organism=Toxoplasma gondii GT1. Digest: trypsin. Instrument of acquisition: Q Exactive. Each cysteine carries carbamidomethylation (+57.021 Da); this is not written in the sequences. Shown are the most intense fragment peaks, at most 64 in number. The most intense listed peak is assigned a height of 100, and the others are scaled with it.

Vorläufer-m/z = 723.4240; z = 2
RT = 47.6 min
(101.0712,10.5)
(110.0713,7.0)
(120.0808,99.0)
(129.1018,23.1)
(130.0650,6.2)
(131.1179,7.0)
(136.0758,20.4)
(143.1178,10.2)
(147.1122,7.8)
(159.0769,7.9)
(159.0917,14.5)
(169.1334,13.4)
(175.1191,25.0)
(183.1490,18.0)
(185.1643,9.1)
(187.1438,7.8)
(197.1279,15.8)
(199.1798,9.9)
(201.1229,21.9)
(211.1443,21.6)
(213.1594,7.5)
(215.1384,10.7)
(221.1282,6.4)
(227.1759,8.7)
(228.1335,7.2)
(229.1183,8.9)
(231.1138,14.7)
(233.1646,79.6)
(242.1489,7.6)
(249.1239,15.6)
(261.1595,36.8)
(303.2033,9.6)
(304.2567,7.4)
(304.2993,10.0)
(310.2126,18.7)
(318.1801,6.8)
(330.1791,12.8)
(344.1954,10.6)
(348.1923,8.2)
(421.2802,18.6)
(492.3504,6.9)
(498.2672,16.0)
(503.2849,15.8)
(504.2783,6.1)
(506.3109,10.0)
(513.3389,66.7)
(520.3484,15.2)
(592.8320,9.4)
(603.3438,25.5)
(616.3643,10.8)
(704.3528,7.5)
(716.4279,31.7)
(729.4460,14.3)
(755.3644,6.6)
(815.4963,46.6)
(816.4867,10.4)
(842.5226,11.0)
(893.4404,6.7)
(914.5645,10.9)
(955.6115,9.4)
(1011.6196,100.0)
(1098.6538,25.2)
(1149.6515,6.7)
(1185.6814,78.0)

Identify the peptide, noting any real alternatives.
FLSSPVVISELVR (0.99)

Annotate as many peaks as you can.
120.0808: Imm-F, 169.1334: int(PV-CO), 175.1191: y1, 185.1643: int(VI-CO), 197.1279: int(PV), 201.1229: int(LS), 213.1594: int(VI), 233.1646: a2, 261.1595: b2, 330.1791: b3-H2O, 348.1923: b3, 506.3109: y9++, 603.3438: y5, 716.4279: y6, 815.4963: y7, 914.5645: y8, 1011.6196: y9, 1098.6538: y10, 1185.6814: y11